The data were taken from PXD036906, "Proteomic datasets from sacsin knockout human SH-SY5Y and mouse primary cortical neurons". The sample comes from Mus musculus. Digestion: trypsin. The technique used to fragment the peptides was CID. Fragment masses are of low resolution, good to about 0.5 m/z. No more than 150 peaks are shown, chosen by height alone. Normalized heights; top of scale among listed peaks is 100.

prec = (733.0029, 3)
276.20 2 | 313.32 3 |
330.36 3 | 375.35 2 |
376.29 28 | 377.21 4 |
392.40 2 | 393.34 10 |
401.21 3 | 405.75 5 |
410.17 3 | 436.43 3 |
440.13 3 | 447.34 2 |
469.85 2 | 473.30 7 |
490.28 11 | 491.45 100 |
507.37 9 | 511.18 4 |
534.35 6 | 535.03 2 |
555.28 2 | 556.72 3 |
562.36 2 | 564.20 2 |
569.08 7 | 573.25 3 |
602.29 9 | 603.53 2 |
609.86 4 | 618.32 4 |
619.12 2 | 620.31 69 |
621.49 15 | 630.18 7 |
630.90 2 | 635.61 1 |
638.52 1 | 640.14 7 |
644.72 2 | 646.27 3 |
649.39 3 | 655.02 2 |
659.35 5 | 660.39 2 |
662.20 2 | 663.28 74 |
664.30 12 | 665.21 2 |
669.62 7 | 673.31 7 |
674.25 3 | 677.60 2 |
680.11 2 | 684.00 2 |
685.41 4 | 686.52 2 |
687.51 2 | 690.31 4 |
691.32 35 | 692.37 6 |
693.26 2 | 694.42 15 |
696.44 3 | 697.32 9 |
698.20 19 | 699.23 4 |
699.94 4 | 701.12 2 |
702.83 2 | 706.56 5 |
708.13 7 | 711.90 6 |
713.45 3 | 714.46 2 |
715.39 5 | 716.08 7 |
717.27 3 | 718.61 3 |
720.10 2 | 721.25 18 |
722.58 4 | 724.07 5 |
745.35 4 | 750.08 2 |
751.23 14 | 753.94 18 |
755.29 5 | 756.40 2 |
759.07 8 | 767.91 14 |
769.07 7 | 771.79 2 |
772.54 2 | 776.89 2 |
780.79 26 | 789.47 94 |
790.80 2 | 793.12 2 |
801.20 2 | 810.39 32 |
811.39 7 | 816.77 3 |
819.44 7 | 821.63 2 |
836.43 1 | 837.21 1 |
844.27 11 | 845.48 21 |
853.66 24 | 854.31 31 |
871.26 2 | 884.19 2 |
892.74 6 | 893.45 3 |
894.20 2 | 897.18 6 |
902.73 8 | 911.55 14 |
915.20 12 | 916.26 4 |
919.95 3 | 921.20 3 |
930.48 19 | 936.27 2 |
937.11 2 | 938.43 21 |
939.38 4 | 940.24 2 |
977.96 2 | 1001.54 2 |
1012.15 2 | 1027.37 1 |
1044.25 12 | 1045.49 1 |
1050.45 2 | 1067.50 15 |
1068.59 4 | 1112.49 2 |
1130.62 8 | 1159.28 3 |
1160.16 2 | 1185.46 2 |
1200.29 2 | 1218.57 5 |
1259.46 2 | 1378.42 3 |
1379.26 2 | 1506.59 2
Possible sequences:
1) [TMT6plex]-YNGVFQEC[Trioxidation]C[Carbamidomethyl]QAEDK[TMT6plex] (confidence 90%)
Measured neutral mass: 2195.987 Da
Order not shown by the fragments: G3-V4
Labelled peaks: 376.29: y1; 491.45: y2; 620.31: y3; 691.32: y4; 819.44: y5; 1259.46: y8; 630.18: y8++; 694.42: y9++; 767.91: y10++; 393.34: b1; 507.37: b2; 663.28: b4; 810.39: b5; 938.43: b6; 1067.50: b7; 1218.57: b8; 1506.59: b10; 753.94: b10++; 789.47: b11++; 854.31: b12++; 911.55: b13++; 473.30: y2-H2O; 602.29: y3-H2O; 673.31: y4-H2O; 646.27: b4-NH3; 490.28: y6++ or b2-NH3; 780.79: b11-H2O++ or b11-NH3++; 377.21: y1 13C; 621.49: y3 13C; 664.30: b4 13C; 674.25: y4-H2O 13C; 692.37: y4 13C; 811.39: b5 13C; 939.38: b6 13C; 1068.59: b7 13C